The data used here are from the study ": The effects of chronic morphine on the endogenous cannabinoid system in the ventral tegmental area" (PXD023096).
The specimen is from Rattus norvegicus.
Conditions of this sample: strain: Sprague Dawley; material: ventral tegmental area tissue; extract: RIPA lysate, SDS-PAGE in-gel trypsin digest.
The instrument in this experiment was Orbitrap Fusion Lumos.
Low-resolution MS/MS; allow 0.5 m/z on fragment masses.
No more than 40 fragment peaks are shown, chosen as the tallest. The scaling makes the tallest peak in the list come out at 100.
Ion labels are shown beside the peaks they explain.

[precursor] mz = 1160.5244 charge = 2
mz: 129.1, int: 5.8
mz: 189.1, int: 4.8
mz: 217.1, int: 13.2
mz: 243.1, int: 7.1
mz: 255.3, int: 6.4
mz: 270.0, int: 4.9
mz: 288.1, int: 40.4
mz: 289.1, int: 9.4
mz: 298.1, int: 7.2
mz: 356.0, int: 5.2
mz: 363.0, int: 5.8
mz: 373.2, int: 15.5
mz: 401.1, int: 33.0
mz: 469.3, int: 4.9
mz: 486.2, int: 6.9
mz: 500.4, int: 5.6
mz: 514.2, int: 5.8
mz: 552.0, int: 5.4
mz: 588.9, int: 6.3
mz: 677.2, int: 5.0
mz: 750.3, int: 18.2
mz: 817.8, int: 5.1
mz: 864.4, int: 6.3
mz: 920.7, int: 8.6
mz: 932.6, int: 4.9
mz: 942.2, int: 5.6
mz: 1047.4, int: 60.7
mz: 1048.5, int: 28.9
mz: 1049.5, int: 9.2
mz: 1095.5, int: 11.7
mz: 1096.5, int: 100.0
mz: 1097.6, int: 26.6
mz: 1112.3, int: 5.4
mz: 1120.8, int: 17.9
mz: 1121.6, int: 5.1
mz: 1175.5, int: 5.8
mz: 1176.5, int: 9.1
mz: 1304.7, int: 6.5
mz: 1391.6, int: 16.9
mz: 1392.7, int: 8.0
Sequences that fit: unknown